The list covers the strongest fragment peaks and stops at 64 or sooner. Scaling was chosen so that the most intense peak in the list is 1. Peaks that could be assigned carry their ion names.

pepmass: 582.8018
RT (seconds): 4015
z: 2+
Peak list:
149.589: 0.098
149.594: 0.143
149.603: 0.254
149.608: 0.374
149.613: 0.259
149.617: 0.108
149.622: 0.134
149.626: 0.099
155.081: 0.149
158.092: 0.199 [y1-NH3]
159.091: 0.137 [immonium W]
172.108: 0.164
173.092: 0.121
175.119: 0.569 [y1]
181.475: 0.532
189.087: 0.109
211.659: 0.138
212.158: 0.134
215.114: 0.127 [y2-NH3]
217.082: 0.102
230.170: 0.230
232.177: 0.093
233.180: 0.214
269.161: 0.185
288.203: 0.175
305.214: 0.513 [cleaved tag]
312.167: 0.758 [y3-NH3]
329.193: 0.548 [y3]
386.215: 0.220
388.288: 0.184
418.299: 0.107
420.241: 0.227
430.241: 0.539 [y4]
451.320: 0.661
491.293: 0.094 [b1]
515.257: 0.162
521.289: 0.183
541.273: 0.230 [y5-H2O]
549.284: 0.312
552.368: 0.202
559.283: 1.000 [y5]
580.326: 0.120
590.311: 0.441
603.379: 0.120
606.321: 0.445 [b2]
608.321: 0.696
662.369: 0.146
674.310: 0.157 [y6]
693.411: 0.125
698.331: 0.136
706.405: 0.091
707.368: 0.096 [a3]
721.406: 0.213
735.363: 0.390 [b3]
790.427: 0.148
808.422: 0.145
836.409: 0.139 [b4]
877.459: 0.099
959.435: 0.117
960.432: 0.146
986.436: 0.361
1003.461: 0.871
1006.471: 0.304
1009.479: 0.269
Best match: (+304.21)-WDETPGR (prob. 98%)
Mods: a TMTpro tag on the N-terminus; Intensity explained: 36%; Residues whose order the peaks leave open: P5-G6

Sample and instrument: The study covers Homo sapiens and Mus musculus. Sample details: run type: fraction series; material: hippocampus; tmt channels: wild type and Crbn knockout mice (4 each); fraction: 14. Digestion protease: trypsin. The peptide ions were fragmented by HCD; the mass spectrometer was Orbitrap Eclipse.